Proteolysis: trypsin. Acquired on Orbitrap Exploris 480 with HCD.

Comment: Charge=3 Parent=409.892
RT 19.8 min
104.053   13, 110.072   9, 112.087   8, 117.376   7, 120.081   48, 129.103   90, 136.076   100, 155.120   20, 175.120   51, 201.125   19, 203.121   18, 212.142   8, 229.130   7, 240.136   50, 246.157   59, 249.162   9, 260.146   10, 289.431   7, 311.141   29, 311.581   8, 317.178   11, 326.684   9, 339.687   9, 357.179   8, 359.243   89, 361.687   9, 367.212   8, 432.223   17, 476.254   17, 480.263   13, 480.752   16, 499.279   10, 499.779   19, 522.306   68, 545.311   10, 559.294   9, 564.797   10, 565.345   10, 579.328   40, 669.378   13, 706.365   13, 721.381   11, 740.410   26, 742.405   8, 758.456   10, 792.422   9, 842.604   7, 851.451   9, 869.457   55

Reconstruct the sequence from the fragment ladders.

Taking the precursor at m/z 409.892 with its charge of 3+, we get a neutral mass of 1226.654 Da.

Stepping through the y ions from the C-terminus, beginning from water plus a proton (19.018):
y1 175.120: +156.102 = R
y2 246.157: +71.037 = A
y3 359.243: +113.086 = L/I
y4 522.306: +163.063 = Y
y5 669.378: +147.072 = F
y6 740.410: +71.032 = A
y7 869.457: +129.047 = E
Subtracting the last y ion from MH+: 358.20 = a gap (residues unknown)

b series read N-terminus first; origin at a proton (1.007):
b ion 559.294: +558.287 = a gap (residues unknown)
b ion 706.365: +147.071 = F

These singly charged ions give only part of the sequence: [358.20 Da]EAFYLAR. Mass does not tell L from I, so L stands for either.

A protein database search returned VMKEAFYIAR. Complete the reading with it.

The gap of 358.20 is VMK, calculated 358.204.
Whole peptide: calculated 1226.648 Da, measured 1226.654.

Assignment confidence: 99%
Matched peaks:
m/z 136.076: Imm-Y
m/z 359.243: y3+
m/z 522.306: y4+
m/z 246.157: y2+
m/z 869.457: y7+
m/z 175.120: y1+
m/z 120.081: Imm-F
m/z 311.141: internal FY
m/z 740.410: y6+
m/z 203.121: a2+
m/z 476.254: internal KEAF
m/z 706.365: b6+
m/z 669.378: y5+
m/z 104.053: Imm-M
m/z 499.279: y8++
m/z 260.146: internal MK
m/z 564.797: y9++
m/z 559.294: b5+
m/z 851.451: y7-H2O+
m/z 112.087: Imm-R-NH3
m/z 229.130: y2-NH3+